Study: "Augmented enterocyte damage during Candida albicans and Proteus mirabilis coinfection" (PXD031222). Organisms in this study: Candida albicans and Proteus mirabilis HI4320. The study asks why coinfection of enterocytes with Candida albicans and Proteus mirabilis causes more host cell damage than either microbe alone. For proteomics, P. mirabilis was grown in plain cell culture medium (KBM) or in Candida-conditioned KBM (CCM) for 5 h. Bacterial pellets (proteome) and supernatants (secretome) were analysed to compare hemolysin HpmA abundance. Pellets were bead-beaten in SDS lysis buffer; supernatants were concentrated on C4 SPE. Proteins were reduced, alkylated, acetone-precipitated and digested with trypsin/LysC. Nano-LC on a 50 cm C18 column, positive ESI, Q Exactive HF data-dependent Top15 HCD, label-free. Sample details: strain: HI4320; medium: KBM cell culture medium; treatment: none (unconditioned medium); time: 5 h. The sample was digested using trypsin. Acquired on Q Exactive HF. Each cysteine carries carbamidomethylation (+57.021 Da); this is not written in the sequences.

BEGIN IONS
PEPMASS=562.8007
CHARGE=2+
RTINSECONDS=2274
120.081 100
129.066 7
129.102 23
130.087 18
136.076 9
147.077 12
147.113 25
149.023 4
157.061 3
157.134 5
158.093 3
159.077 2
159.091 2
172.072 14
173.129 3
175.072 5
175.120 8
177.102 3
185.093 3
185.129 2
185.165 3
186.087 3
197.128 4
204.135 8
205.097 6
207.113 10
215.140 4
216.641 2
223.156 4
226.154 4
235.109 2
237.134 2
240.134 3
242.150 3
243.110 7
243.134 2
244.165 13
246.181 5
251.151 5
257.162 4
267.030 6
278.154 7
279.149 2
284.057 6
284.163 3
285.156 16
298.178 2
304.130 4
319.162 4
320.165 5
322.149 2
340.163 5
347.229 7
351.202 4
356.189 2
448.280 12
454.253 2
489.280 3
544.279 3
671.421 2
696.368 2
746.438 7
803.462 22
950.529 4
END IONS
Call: SSFGGQITTVK - 0.99
Modified residues: none | Formula: C49H81N13O17 | Error: -0.4 ppm | Matched intensity: 61% | From protein: Regulator of ribonuclease activity A (rraA, B4F169) | Protein positions: 30-40 | Residues the ladder does not order: G5-I7
Fragment annotation:
147.113 → y1
246.181 → y2
347.229 → y3
448.280 → y4
746.438 → y7
803.462 → y8
950.529 → y9
175.072 → b2
129.102 → y1-H2O
130.087 → y1-NH3
157.061 → b2-H2O
304.130 → b3-H2O
147.077 → a2
158.093 → int GQ-CO
177.102 → int FG-CO
186.087 → int GQ
197.128 → int IT-H2O
205.097 → int FG
207.113 → int SF-CO
215.140 → int IT
235.109 → int SF
242.150 → int QI
243.110 → int GGQ
120.081 → F immonium